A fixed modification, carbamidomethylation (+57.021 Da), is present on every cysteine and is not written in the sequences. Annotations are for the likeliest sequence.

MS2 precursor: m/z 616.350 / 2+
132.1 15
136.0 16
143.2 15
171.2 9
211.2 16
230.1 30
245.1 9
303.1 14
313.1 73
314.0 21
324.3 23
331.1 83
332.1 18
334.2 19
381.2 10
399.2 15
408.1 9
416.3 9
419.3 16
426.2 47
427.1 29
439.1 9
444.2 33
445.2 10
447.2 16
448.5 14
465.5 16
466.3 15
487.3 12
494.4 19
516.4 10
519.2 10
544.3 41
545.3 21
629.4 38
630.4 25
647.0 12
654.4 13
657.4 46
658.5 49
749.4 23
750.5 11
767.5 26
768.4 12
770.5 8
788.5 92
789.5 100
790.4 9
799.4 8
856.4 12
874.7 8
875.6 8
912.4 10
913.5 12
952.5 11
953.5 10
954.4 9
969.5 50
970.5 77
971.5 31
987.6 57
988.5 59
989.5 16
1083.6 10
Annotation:
y1	132.1
y2	245.1
y7	788.5
b2	230.1
b3	331.1
b4	444.2
b6	654.4
b7	767.5
b9	987.6
b3-H2O	313.1
b4-H2O	426.2
b7-H2O	749.4
b8-H2O	912.4
b8-NH3	913.5
b9-H2O	969.5
b9-NH3	970.5
b10-NH3	1083.6
a3	303.1
a4	416.3
Y immonium	136.0
b4 13C	445.2
b7 13C	768.4
b9-NH3 13C	971.5
What it could be:
1) DNTIPLLYGIL (confident, 99%)
Molecular formula: C58H94N12O17 | Explained intensity: 48% | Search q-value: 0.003 | Protein match: Centrosomal protein 20 (CEP20, Q96NB1) | Location: 101-111 | Organism: Homo sapiens

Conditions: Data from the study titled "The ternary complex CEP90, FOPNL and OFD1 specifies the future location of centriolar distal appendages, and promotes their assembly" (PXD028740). Organism: Homo sapiens. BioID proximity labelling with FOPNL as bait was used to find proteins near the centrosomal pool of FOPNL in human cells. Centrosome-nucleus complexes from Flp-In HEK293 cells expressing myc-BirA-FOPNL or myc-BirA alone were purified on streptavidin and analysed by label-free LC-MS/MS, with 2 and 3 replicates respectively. Sample details: strain: HEK293 Flp-In T-REx; material: centrosome-nucleus complexes; extract: streptavidin pull-down (BioID). The enzyme used for digestion was trypsin. Setup: Orbitrap Fusion, CID. MS2 resolution: low (0.5 m/z tolerance).